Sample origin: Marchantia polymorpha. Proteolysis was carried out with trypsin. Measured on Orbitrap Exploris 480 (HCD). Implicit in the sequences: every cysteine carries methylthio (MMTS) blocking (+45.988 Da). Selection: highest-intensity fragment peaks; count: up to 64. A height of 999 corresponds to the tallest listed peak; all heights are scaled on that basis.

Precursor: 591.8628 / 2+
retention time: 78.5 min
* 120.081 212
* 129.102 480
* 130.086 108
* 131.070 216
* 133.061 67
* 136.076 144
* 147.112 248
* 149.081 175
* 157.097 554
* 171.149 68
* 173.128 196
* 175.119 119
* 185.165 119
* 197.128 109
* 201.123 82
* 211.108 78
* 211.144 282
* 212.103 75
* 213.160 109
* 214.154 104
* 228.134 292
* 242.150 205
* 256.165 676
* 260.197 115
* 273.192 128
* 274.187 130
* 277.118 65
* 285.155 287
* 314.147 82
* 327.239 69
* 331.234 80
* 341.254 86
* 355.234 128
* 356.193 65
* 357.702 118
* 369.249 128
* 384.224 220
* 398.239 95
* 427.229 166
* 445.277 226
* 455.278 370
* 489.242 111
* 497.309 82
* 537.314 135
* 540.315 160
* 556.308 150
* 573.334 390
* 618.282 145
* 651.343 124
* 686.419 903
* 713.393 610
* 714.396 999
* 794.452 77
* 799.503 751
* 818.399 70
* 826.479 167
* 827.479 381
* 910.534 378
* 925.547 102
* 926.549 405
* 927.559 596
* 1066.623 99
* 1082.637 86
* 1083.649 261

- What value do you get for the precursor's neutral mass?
  The value is 1181.711 Da, the product of (m/z − 1.00728) and 2.

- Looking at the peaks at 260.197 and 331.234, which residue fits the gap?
  Gap: 71.037 | Match: alanine (A) | Residue mass: 71.037

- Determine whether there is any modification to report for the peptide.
  Nope.

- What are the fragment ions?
  y1 +K	147.112
y2 +L	260.197
y3 +A	331.234
y4 +N	445.277
y5 +Q	573.334
y6 +I	686.419
y7 +I	799.503
y8 +Q	927.559
y10 +GV	1083.649
b2 +VG	157.097
b3 +V	256.165
b4 +Q	384.224
b5 +I	497.309
y1-17	130.086
y5-17	556.308
y8-17	910.534
y10-17	1066.623
a2	129.102
int(QI-28)	214.154
int(VQ)	228.134
int(QI)	242.150
int(GVQ)	285.155
int(QNA)	314.147
int(IQN)	356.193
int(GVQI)	398.239
int(IQNA)	427.229

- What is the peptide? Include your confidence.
  VGVQIIQNALK [99%]
Probable co-eluting peptide: VGVVLPNVEVR, charge 2, m/z 590.86; its peaks: y1 175.119, y2 274.187, b4 355.234, y6 713.393, y7 826.479, y8 925.547